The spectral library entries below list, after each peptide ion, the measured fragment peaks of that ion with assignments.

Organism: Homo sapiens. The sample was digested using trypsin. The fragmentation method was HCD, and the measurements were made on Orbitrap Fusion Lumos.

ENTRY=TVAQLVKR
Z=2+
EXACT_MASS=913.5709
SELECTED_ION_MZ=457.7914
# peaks
120.081: 10
120.106: 3
124.063: 3
124.224: 3
128.071: 4
129.066: 4
129.091: 4
129.102: 100
130.050: 4
130.066: 3
130.086: 19
136.076: 43
141.066: 4
141.103: 3
143.118: 9
144.011: 3
147.113: 31
149.131: 18
155.118: 4
166.061: 9
167.142: 3
169.097: 3
171.113: 3
173.128: 59 "a_2"
173.145: 5
175.119: 29 "y_1"
181.097: 5
183.149: 4
187.144: 16
195.088: 5
197.132: 4
197.166: 4
199.108: 10
199.394: 3
200.139: 4
201.123: 24 "b_2"
213.158: 4
215.140: 6
226.119: 6
227.102: 3
228.170: 5
230.152: 3
237.866: 3
239.115: 6
240.136: 3
242.187: 7
244.134: 3
244.167: 6 "a_3"
246.181: 4
252.108: 4
252.136: 3
258.149: 7
259.157: 3
260.196: 28
272.164: 5 "b_3"
273.132: 6
275.208: 5
284.104: 9
287.810: 3
292.137: 9
294.181: 20
301.128: 26
303.214: 6 "y_2"
312.192: 6
330.206: 4
353.219: 4
357.734: 22 "y_6^2+"
359.221: 6
361.250: 7
371.228: 13
382.518: 4
390.201: 3
393.214: 6
400.225: 5 "b_4"
402.179: 5
402.283: 5 "y_3"
402.876: 5
403.215: 12
417.221: 3
434.749: 3
440.288: 26
441.105: 4
442.252: 3
446.750: 3
479.268: 5
501.245: 4
515.371: 8 "y_4"
559.328: 7
564.781: 5
565.283: 6
572.299: 4
621.322: 5
629.343: 4
630.843: 4
643.429: 10 "y_5"
697.436: 4 "y_6-17"
714.461: 59 "y_6"
717.424: 6
814.454: 4
$$$$
Confidence: 0.99